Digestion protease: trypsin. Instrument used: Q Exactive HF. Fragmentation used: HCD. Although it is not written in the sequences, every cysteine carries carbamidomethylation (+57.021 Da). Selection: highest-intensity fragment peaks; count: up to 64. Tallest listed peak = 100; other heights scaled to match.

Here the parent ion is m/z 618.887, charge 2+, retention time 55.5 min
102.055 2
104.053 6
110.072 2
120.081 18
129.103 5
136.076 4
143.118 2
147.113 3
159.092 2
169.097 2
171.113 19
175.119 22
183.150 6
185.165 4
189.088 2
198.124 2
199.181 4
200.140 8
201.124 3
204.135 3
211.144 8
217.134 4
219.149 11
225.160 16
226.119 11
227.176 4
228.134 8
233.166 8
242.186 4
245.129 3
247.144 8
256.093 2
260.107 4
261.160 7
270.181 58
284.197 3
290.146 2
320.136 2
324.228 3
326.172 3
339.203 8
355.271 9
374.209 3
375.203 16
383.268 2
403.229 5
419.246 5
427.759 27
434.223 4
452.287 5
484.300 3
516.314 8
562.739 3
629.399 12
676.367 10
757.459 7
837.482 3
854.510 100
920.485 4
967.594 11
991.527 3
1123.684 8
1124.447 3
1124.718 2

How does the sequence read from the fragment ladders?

The precursor m/z of 618.887 at charge 2+ translates to a neutral mass of 1235.759 Da.

y ions read from the C-terminal end; the starting point is water plus a proton (19.018):
y1 175.119: +156.101 = R
y2 290.146: +115.027 = D
y3 403.229: +113.083 = L/I
y4 516.314: +113.085 = L/I
y5 629.399: +113.085 = L/I
y6 757.459: +128.060 = Q
y7 854.510: +97.051 = P
y8 967.594: +113.084 = L/I
y? 1123.684: +156.090 = maybe R, or G + V; order not shown
Taking the last y ion from MH+ leaves 113.08 = L/I

b ions, from the N-terminus, starting at a proton (1.007):
b2 171.113: +170.106 = maybe A + V, or G + L/I; order not shown
b3 270.181: +99.068 = V
b4 383.268: +113.087 = L/I

The complement of y 1123.684 lies 57.02 from b 171.113: G

So the match is IGVLPQLIIDR, and its mass works out to 1235.760 Da. Note that the steps do not separate L from I.

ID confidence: 99%
What each peak is:
175.119,y1
290.146,y2
403.229,y3
516.314,y4
629.399,y5
757.459,y6
854.510,y7
427.759,y7²⁺
967.594,y8
484.300,y8²⁺
1123.684,y10
171.113,b2
270.181,b3
383.268,b4
837.482,y7-NH3
419.246,y7-NH3²⁺
143.118,a2
242.186,a3
355.271,a4
183.150,internal LP-CO
198.124,internal PQ-CO
199.181,internal LI-CO
211.144,internal LP
226.119,internal PQ
227.176,internal LI
339.203,internal LPQ
452.287,internal LPQL